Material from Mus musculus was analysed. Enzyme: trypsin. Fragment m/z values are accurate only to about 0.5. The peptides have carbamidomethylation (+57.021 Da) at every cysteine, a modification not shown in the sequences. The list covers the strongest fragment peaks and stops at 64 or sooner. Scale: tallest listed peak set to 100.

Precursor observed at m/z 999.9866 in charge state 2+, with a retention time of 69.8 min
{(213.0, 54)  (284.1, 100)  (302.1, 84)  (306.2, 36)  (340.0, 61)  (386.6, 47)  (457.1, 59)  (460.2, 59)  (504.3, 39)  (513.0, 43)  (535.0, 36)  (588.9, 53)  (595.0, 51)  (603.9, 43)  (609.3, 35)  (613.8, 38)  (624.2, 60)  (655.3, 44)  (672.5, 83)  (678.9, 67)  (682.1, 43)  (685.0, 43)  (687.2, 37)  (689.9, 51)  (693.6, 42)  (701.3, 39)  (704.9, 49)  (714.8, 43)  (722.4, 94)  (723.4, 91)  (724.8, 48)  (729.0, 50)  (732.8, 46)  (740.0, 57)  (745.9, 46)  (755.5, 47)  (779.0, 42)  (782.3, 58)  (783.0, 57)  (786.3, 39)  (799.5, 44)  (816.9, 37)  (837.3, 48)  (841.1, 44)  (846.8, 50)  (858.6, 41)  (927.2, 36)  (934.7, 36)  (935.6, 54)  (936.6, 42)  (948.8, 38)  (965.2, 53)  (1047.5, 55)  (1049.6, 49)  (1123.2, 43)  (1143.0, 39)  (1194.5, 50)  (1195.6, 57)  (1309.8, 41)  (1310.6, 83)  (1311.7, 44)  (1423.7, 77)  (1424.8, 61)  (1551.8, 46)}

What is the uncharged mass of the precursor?
A neutral mass of 1997.959 Da follows from (m/z − 1.00728) × 2.

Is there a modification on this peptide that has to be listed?
Yes, it has acetylation on the N-terminus.

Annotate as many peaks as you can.
y4+ 460.2, y6+ +MM 722.4, y7+ +D 837.3, y9+ +LP 1047.5, y10+ +F 1194.5, y11+ +D 1309.8, y11++ 655.3, b3+ +[+42.0106]-TSA 302.1, b2-H2O+ 213.0, b3-H2O+ 284.1

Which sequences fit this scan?
[+42.0106]-TSAFKLDFLPDMMVEGR
Chance of being right: 0.99
Lower-ranked matches: none

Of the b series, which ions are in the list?
b3.

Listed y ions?
y4, y6, y7, y9, y10 and y11.

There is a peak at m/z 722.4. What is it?
The identity of the m/z 722.4 peak is y6+: the last 6 residues (MMVEGR), charge 1+.